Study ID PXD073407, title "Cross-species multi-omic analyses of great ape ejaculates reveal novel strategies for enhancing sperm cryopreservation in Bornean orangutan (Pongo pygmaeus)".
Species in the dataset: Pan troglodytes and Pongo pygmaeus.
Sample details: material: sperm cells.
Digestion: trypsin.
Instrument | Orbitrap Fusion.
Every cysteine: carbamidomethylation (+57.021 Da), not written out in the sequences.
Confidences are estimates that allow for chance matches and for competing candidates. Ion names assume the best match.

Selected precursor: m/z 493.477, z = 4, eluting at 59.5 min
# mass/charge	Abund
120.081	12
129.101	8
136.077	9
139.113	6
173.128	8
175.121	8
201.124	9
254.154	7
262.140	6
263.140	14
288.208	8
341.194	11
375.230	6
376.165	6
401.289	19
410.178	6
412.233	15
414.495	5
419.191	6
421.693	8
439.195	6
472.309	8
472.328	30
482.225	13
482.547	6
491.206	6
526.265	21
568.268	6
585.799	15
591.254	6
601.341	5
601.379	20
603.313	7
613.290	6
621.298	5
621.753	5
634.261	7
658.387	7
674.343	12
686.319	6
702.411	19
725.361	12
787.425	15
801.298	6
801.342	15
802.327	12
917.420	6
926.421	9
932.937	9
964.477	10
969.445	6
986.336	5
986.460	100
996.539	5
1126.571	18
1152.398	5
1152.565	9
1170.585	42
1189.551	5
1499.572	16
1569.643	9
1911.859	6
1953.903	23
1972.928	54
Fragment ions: y1 175.12, y2 288.21, y3 401.29, y4 472.33, y10 1170.59, y10++ 585.80, b3 341.19, b4 412.23, b5 526.27, b6 686.32, b7 801.34, b13 1499.57, y5-H2O 621.30, y10-H2O 1152.57, immonium F 120.08
Candidate: RPSANCDPFSVTEALIR, carrying a calcium ion in place of two protons (+37.947 Da) at an undetermined site (90%)